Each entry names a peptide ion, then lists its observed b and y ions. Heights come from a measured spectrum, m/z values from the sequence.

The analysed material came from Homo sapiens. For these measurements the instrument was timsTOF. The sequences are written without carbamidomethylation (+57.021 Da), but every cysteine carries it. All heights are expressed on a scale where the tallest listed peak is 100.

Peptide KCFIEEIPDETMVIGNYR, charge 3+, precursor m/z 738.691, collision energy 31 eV
404.189;39 "b6²⁺"
426.723;82 "y7²⁺"
460.731;42 "b7²⁺"
477.247;45 "y8²⁺"
509.247;98 "y4"
509.257;39 "b8²⁺"
549.285;41 "b4"
622.331;99 "y5"
647.808;93 "y11²⁺"
678.328;32 "b5"
681.816;79 "b11²⁺"
721.399;100 "y6"
796.870;32 "b13²⁺"
807.371;41 "b6"
852.440;31 "y7"
853.412;24 "b14²⁺"
920.455;50 "b7"
953.487;24 "y8"
1132.534;25 "b9"
1197.557;25 "y10"
1294.610;16 "y11"

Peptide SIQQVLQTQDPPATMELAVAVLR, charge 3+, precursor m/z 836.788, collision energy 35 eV
329.182;40 "b3"
457.241;55 "b4"
458.309;70 "y4"
556.309;29 "b5"
557.377;35 "y5"
628.414;100 "y6"
635.863;66 "y12²⁺"
669.393;39 "b6"
684.389;41 "y13²⁺"
741.498;61 "y7"
797.452;5 "b7"
870.541;12 "y8"
898.499;6 "b8"
920.485;58 "y17²⁺"
977.027;18 "y18²⁺"
1001.581;43 "y9"
1026.558;13 "b9"
1141.585;40 "b10"
1154.620;24 "y21²⁺"
1270.719;25 "y12"

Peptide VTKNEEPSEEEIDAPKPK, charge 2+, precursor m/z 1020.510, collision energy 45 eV
372.261;55 "y3"
469.313;24 "y4"
540.350;45 "y5"
572.304;100 "b5"
655.377;64 "y6"
701.346;64 "b6"
768.461;46 "y7"
1026.547;8 "y9"
1339.674;59 "y12"

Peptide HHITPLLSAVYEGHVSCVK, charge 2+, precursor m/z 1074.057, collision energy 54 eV
275.125;77 "b2"
388.209;58 "b3"
406.212;63 "y3"
489.257;80 "b4"
493.244;100 "y4"
699.394;49 "b6"
786.393;55 "y7"
812.478;41 "b7"
915.435;31 "y8"
1078.499;35 "y9"

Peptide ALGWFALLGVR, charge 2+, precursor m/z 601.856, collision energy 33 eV
331.209;41 "y3"
557.377;73 "y5"
575.298;25 "b5"
628.414;100 "y6"
646.335;48 "b6"
775.482;92 "y7"
961.562;58 "y8"
1018.583;74 "y9"

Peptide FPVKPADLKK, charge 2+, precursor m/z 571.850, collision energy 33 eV
245.128;7 "b2"
275.208;100 "y2"
388.292;35 "y3"
472.292;36 "b4"
574.356;37 "y5"
640.382;24 "b6"
671.409;61 "y6"
755.409;22 "b7"
799.504;31 "y7"
868.493;39 "b8"
898.572;36 "y8"
995.625;25 "y9"
996.588;26 "b9"